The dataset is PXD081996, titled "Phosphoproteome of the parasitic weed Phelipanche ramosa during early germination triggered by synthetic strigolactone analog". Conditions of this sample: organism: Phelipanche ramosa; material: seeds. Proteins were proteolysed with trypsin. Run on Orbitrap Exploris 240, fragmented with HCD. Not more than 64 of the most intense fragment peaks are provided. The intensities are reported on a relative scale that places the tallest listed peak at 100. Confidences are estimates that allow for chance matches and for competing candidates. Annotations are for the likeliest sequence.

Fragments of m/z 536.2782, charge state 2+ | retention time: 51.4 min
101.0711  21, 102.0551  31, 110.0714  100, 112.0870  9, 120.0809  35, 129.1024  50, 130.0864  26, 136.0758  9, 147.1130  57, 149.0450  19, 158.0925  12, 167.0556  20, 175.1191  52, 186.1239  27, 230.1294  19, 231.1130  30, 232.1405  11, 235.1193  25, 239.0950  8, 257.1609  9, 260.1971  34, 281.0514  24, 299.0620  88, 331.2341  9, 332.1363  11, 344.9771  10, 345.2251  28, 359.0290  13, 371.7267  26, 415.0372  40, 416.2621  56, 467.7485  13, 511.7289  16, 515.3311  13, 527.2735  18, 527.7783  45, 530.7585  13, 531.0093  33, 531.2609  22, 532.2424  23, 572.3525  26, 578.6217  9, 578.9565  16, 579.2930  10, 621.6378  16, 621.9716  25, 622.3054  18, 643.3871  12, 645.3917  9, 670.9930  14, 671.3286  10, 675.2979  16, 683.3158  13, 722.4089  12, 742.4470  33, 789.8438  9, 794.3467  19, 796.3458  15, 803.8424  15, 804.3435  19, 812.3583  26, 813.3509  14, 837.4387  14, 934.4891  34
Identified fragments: y1 (147.1130) | y2 (260.1971) | y6 (722.4089) | y7 (837.4387) | y8 (934.4891) | y8++ (467.7485) | b2 (235.1193) | b6 (683.3158) | b7 (812.3583) | y1-H2O (129.1024) | y1-NH3 (130.0864) | b3-H2O (332.1363) | b7-H2O (794.3467) | precursor-H2O++ (527.2735) | internal PDGYIE (675.2979) | imm E (102.0551) | imm H (110.0714) | imm Y (136.0758)
Candidate: HPDGYIELK (35%); or HPDGYIEIK (30%); or HPDGYLEIK (30%)